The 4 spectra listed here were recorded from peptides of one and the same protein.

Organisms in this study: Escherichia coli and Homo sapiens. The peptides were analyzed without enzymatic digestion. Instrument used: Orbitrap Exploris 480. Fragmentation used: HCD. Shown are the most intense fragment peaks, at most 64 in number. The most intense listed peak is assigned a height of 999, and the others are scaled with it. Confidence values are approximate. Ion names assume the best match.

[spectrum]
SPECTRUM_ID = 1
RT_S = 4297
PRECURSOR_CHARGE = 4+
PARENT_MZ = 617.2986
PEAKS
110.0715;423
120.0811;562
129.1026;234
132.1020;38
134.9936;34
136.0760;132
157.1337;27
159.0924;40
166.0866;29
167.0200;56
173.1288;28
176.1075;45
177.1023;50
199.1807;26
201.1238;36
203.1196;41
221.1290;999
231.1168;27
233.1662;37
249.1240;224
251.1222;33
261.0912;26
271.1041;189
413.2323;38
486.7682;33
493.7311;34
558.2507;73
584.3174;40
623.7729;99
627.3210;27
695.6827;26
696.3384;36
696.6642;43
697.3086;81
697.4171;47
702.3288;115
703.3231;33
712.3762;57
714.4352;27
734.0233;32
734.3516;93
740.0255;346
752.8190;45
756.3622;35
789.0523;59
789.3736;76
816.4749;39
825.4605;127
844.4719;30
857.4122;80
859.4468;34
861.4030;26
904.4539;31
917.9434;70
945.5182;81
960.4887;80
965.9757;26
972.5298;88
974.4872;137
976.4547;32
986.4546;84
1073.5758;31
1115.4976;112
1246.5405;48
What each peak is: 271.1041 [y(2)], 627.3210 [y(5)], 756.3622 [y(6)], 857.4122 [y(7)], 986.4546 [y(8)], 493.7311 [y(8)++], 1115.4976 [y(9)], 558.2507 [y(9)++], 1246.5405 [y(10)], 623.7729 [y(10)++], 697.3086 [y(11)++], 702.3288 [y(18)+++], 740.0255 [y(19)+++], 789.0523 [y(20)+++], 249.1240 [b(2)], 816.4749 [b(8)], 945.5182 [b(9)], 1073.5758 [b(10)], 752.8190 [y(12)-NH3++], 221.1290 [a(2)], 173.1288 [internal SL-CO], 201.1238 [internal SL], 261.0912 [internal ME], 110.0715 [immonium H], 120.0811 [immonium F]
Candidate: TFILRGGAEQFMEETERSLHD 99%

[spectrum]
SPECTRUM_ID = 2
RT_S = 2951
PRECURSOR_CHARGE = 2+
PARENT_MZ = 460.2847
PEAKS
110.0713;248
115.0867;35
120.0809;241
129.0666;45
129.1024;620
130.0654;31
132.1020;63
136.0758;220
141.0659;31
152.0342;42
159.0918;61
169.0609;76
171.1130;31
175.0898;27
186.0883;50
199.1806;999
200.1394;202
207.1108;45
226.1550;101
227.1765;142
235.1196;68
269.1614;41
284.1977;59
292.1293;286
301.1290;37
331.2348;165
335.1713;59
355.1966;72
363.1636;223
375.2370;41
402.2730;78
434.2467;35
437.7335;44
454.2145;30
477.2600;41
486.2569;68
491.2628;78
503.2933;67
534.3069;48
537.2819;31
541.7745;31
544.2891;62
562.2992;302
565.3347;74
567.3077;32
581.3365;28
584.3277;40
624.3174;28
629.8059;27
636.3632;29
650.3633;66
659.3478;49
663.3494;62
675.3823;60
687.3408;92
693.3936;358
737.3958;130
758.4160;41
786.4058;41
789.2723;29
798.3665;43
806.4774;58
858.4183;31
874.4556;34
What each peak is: 132.1020 [y(1)], 331.2348 [y(3)], 402.2730 [y(4)], 565.3347 [y(5)], 693.3936 [y(7)], 806.4774 [y(8)], 227.1765 [b(2)], 284.1977 [b(3)], 199.1806 [a(2)], 292.1293 [internal GAY], 363.1636 [internal GAYA], 136.0758 [immonium Y]
Candidate: LIGAYAKAL 99%

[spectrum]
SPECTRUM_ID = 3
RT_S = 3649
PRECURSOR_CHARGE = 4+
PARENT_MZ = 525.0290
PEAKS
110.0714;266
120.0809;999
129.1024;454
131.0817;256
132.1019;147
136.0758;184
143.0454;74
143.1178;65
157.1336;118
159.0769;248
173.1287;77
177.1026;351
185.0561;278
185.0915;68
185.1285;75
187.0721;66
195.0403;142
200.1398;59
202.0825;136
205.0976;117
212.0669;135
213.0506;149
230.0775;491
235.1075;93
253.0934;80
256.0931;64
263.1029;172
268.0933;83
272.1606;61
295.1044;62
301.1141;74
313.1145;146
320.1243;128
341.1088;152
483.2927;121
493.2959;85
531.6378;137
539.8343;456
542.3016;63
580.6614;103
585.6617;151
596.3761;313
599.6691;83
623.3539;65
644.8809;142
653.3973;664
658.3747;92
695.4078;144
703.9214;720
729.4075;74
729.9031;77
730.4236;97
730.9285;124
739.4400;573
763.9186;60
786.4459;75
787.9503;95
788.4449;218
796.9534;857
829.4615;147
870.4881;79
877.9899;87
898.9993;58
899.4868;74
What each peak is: 483.2927 [y(8)++], 539.8343 [y(9)++], 596.3761 [y(10)++], 653.3973 [y(11)++], 703.9214 [y(12)++], 739.4400 [y(13)++], 493.2959 [y(13)+++], 796.9534 [y(14)++], 531.6378 [y(14)+++], 870.4881 [y(15)++], 580.6614 [y(15)+++], 898.9993 [y(16)++], 599.6691 [y(16)+++], 623.3539 [y(17)+++], 230.0775 [b(2)], 301.1141 [b(3)], 644.8809 [y(11)-NH3++], 695.4078 [y(12)-NH3++], 730.9285 [y(13)-NH3++], 787.9503 [y(14)-H2O++], 788.4449 [y(14)-NH3++], 212.0669 [b(2)-H2O], 213.0506 [b(2)-NH3], 341.1088 [b(4)-NH3], 202.0825 [a(2)], 159.0769 [internal DA-CO], 177.1026 [internal GF-CO], 187.0721 [internal DA], 205.0976 [internal GF], 235.1075 [internal FD-CO], 263.1029 [internal FD], 320.1243 [internal GFD], 110.0714 [immonium H], 120.0809 [immonium F]
Candidate: DNAGFDATNILNKLRARHA 99%

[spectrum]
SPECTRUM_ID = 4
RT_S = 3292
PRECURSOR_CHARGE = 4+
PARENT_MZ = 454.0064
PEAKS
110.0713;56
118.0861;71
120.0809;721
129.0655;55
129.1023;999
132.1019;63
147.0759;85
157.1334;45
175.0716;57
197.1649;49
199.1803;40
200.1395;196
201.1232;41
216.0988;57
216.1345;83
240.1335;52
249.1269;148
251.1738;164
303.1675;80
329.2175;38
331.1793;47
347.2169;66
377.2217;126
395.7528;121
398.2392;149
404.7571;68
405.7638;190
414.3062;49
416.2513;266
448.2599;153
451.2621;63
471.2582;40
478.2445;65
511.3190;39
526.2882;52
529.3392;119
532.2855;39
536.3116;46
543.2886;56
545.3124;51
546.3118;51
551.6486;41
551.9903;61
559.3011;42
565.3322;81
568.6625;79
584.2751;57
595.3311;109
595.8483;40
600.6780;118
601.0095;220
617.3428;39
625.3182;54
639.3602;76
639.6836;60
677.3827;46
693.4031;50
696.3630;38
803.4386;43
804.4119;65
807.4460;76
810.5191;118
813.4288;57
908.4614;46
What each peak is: 118.0861 [y(1)], 249.1269 [y(2)], 377.2217 [y(3)], 448.2599 [y(4)], 595.3311 [y(5)], 813.4288 [y(7)], 175.0716 [b(2)], 303.1675 [b(3)], 416.2513 [b(4)], 529.3392 [b(5)], 536.3116 [b(10)++], 398.2392 [b(4)-H2O], 511.3190 [b(5)-H2O], 147.0759 [a(2)], 329.2175 [internal SKL], 331.1793 [internal AKM], 120.0809 [immonium F]
Candidate: SSKLISQQKAFFAKMV 99%

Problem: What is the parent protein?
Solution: T-complex protein 1 subunit eta (CCT7, Q99832, Homo sapiens).

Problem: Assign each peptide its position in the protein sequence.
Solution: SSKLISQQKAFFAKMV (164-179), TFILRGGAEQFMEETERSLHD (371-391), LIGAYAKAL (434-442), DNAGFDATNILNKLRARHA (451-469).

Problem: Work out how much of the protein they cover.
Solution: The protein has 543 residues and they cover 65 of them (12%).